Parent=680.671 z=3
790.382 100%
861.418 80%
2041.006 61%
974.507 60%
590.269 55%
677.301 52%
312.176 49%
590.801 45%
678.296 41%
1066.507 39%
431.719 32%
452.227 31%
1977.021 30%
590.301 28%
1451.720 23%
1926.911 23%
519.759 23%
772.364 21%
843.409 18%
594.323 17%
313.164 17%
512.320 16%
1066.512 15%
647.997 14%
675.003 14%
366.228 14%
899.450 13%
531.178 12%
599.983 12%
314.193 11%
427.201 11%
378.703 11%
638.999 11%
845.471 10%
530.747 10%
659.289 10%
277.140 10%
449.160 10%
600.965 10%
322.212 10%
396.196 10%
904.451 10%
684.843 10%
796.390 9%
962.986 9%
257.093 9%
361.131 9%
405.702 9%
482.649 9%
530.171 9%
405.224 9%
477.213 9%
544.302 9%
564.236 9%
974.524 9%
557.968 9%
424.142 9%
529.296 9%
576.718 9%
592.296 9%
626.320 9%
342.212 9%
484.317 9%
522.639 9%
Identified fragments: 312.176 y2; 378.703 b6^2; 427.201 y3; 452.227 b7^2; 512.320 b4; 590.269 y4; 590.301 b9^2; 659.289 y5-18; 675.003 p-17^3; 677.301 y5; 772.364 y6-18; 790.382 y6; 843.409 y7-18; 861.418 y7; 899.450 y14^2; 974.507 y8; 1066.507 b8; 1926.911 y15
Interpretation: IEIRPM(ox)M(ox)YLALSYDHR
ID confidence: 99%
Formula: C90H142N24O26S2
Calculated monoisotopic mass: 2038.9969 Da
Matched intensity: 49%
Species: Caulobacter vibrioides
Neutral mass: 2038.991 Da
Residues the ladder does not order: I3-R4, P5-M6, H15-R16

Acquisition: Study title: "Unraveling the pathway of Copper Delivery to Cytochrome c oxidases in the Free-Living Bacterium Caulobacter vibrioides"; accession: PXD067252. Sample origin: Caulobacter vibrioides NA1000. Sample conditions: strain: NA1000; material: whole cells. The digesting enzyme was trypsin. Data acquired on timsTOF Pro.